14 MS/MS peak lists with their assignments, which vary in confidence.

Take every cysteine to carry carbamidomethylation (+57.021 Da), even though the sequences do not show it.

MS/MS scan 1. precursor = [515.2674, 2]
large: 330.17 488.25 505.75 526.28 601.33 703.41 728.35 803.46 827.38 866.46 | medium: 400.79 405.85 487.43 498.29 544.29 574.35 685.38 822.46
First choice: YYEVK[+86.0368]NK
Chance of being right: 0.70
Runners-up: YYEVKNK[+86.0368], 0.20
Localization is not certain.
Peak annotations (best match): {"574.35": "y4", "703.41": "y5", "866.46": "y6", "685.38": "y5-H2O"}

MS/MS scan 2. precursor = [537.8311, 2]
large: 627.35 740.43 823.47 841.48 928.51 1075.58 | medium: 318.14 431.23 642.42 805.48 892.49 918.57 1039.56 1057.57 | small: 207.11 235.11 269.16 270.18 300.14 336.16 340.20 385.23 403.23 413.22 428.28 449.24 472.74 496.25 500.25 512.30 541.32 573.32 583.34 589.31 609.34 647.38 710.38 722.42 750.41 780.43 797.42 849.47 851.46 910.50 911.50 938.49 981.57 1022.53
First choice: GVIYK[+86.0368]PAIK
Chance of being right: 0.35
Runners-up: GVIYKPAIK[+86.0368], 0.05
Localization is not certain.
Peak annotations (best match): {"428.28": "y4", "642.42": "y5", "805.48": "y6", "918.57": "y7", "270.18": "b3", "647.38": "b5"}

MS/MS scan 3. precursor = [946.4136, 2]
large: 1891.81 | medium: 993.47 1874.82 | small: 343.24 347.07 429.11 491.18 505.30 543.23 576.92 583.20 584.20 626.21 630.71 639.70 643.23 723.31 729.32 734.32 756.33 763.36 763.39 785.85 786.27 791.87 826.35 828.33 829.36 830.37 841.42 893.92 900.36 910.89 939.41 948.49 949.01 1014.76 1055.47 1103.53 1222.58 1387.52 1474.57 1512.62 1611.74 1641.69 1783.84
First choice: AYSDM[+15.9949]SDLTEEESGK[+86.0368]K
Chance of being right: 0.30
Runners-up: AYSDM[+15.9949]SDLTEEESGKK[+86.0368], 0.10
Localization is not certain.
Peak annotations (best match): {"505.30": "y4", "763.39": "y6", "993.47": "y8", "785.85": "y13^2", "829.36": "y14^2", "910.89": "y15^2", "584.20": "b5", "786.27": "b7", "1387.52": "b12", "1474.57": "b13", "343.24": "y2-H2O", "1891.81": "p"}

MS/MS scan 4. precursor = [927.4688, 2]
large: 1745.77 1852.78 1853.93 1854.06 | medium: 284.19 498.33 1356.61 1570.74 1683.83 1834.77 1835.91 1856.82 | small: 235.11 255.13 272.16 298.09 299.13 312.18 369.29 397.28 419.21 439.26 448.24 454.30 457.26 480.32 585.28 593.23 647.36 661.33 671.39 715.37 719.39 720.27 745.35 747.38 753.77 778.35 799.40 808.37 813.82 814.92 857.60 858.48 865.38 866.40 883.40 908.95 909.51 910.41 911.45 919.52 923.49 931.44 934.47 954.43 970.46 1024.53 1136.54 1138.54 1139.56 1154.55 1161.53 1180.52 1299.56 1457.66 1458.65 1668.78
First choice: AVLITGCDTGFGK[+86.0368]ETAK
Chance of being right: 0.85
Peak annotations: {"448.24": "y4", "719.39": "y6", "923.49": "y8", "1024.53": "y9", "1139.56": "y10", "1299.56": "y11", "1356.61": "y12", "1457.66": "y13", "1570.74": "y14", "1683.83": "y15", "284.19": "b3", "397.28": "b4", "498.33": "b5", "715.37": "b7", "931.44": "b9", "480.32": "b5-H2O", "970.46": "b10-H2O", "369.29": "a4", "1853.93": "p", "272.16": "int. ITG", "1458.65": "y13+i"}

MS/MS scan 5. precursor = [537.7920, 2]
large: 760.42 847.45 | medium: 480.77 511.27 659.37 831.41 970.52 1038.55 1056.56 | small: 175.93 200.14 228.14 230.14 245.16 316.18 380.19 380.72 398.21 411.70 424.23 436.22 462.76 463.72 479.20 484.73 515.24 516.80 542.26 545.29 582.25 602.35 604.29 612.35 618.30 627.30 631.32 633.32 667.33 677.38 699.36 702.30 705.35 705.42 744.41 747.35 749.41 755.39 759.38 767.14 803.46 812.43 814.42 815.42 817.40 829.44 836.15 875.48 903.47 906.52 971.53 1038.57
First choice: NLSTGSGK[+86.0368]PK
Chance of being right: 0.55
Runners-up: NLSTGSGKPK[+86.0368], 0.25
Localization is not certain.
Peak annotations (best match): {"602.35": "y5", "659.37": "y6", "760.42": "y7", "380.72": "y7^2", "847.45": "y8", "424.23": "y8^2", "480.77": "y9^2", "228.14": "b2", "831.41": "b8", "829.44": "y8-H2O", "398.21": "b4-H2O", "542.26": "b6-H2O", "200.14": "a2"}

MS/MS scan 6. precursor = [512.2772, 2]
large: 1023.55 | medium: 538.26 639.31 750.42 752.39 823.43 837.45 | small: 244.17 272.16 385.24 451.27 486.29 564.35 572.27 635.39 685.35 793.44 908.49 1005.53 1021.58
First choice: K[+72.0211]ALTSFER
Chance of being right: 0.90
Peak annotations: {"538.26": "y4", "639.31": "y5", "752.39": "y6", "823.43": "y7", "272.16": "b2", "385.24": "b3", "486.29": "b4", "244.17": "a2", "1023.55": "p"}

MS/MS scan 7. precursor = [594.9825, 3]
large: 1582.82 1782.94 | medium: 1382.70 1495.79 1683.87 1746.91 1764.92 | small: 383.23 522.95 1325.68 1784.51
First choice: VTSLGK[+86.0368]DWHRPCLK
Chance of being right: 0.30
Peak annotations: {"1325.68": "y9", "1382.70": "y10", "1495.79": "y11", "1582.82": "y12", "1683.87": "y13", "383.23": "b4-H2O", "1782.94": "p"}

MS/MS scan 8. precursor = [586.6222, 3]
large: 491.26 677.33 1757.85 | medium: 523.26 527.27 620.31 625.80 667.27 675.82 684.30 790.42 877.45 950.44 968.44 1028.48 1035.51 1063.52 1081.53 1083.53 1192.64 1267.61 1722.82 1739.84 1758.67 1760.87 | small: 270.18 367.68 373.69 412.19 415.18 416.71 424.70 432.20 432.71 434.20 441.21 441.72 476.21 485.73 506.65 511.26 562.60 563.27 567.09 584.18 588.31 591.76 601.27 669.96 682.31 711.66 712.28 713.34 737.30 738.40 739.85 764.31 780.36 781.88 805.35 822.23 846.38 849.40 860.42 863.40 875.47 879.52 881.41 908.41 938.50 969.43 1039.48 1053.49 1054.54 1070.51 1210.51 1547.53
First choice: GEHNQTK[+86.0368]SLWTQSR
Chance of being right: 0.40
Peak annotations: {"491.26": "y4", "677.33": "y5", "790.42": "y6", "877.45": "y7", "1192.64": "y9", "667.27": "b6", "881.41": "b7", "441.21": "b7^2", "968.44": "b8", "1081.53": "b9", "1267.61": "b10", "860.42": "y7-NH3", "588.31": "y9-NH3^2", "863.40": "b7-H2O", "432.20": "b7-H2O^2", "950.44": "b8-H2O", "476.21": "b8-NH3^2", "1063.52": "b9-H2O", "625.80": "b10-NH3^2", "675.82": "b11-H2O^2", "739.85": "b12-H2O^2", "1757.85": "p"}

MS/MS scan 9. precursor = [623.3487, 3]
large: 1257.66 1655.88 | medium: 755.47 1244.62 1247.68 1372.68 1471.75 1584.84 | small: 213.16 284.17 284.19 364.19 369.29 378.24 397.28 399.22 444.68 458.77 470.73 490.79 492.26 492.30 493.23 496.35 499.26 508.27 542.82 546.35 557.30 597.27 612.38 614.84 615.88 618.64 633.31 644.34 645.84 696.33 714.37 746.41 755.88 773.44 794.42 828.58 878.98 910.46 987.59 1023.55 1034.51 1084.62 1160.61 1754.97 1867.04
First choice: LVAIVDPHIK[+86.0368]VDSGYR
Chance of being right: 0.90
Peak annotations: {"597.27": "y5", "696.33": "y6", "910.46": "y7", "1023.55": "y8", "1160.61": "y9", "1257.66": "y10", "1372.68": "y11", "1471.75": "y12", "1584.84": "y13", "1655.88": "y14", "1754.97": "y15", "213.16": "b2", "284.19": "b3", "397.28": "b4", "496.35": "b5", "369.29": "a4", "399.22": "int. AIVD"}

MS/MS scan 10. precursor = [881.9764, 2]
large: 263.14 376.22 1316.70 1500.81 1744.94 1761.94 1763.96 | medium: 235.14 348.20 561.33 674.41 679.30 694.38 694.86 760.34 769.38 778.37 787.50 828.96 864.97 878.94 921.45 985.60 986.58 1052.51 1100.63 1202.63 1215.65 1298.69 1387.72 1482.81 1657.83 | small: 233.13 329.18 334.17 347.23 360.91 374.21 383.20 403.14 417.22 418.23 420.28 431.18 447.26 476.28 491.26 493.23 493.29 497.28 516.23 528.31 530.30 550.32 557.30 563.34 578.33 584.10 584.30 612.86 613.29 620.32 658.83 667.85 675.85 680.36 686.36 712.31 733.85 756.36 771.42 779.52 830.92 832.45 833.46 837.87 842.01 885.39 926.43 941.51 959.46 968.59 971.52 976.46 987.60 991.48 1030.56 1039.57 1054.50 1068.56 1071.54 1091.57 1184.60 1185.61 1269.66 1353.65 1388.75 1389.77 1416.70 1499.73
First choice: VYLATDDPTLLK[+86.0368]EAK
Chance of being right: 0.50
Runners-up: VYLATDDPTLLKEAK[+86.0368], 0.35
Localization is not certain.
Peak annotations (best match): {"561.33": "y4", "674.41": "y5", "787.50": "y6", "985.60": "y8", "493.29": "y8^2", "1100.63": "y9", "1215.65": "y10", "1316.70": "y11", "1387.72": "y12", "694.38": "y12^2", "1500.81": "y13", "832.45": "y14^2", "263.14": "b2", "376.22": "b3", "447.26": "b4", "778.37": "b7", "976.46": "b9", "1202.63": "b11", "329.18": "y3-H2O", "1298.69": "y11-H2O", "1482.81": "y13-H2O", "530.30": "b5-H2O", "760.34": "b7-H2O", "1071.54": "b10-H2O", "235.14": "a2"}

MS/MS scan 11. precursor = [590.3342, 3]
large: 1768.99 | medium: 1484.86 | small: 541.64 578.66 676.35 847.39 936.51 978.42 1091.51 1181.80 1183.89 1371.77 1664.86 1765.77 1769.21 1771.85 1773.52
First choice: FHLGDRPIPVTFK[+86.0368]R
Chance of being right: 0.30
Peak annotations: {"1371.77": "y11", "1484.86": "y12", "936.51": "b8", "1768.99": "p"}

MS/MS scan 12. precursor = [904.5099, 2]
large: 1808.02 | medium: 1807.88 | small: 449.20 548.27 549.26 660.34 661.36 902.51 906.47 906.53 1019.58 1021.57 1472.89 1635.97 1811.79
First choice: GDYLVLKPEK[+86.0368]GYLVK
Chance of being right: 0.30
Runners-up: GDYLVLKPEKGYLVK[+86.0368], 0.05
Localization is not certain.
Peak annotations (best match): {"1019.58": "y8", "1472.89": "y12", "1635.97": "y13", "449.20": "b4", "548.27": "b5", "661.36": "b6", "1808.02": "p"}

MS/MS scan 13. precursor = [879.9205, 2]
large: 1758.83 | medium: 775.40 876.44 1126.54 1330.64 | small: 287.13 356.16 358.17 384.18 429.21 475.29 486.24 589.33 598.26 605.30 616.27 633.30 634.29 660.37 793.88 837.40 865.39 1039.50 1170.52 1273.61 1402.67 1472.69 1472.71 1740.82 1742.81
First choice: TGQAAGFSYTDANK[+86.0368]NK
Chance of being right: 0.90
Peak annotations: {"475.29": "y3", "589.33": "y4", "660.37": "y5", "775.40": "y6", "876.44": "y7", "1039.50": "y8", "1126.54": "y9", "1273.61": "y10", "1330.64": "y11", "1472.71": "y13", "287.13": "b3", "358.17": "b4", "429.21": "b5", "486.24": "b6", "633.30": "b7", "1170.52": "b12", "616.27": "b7-NH3", "865.39": "b9-H2O", "605.30": "a7", "1758.83": "p"}

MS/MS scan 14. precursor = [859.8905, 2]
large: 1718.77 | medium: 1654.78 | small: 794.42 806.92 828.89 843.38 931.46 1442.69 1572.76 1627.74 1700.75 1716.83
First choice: M[+15.9949]MTGGFFHK[+86.0368]EEFR
Chance of being right: 0.25
Runners-up: MM[+15.9949]TGGFFHK[+86.0368]EEFR, 0.15
Localization is not certain.
Peak annotations (best match): {"794.42": "y5", "931.46": "y6", "1718.77": "p"}

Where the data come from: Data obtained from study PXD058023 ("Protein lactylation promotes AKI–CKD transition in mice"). Taxon: Mus musculus. Peptides were produced with trypsin as the protease. Spectra were acquired on timsTOF Pro. Processing: isotope clusters collapsed and converted to charge 1; other peaks left as measured.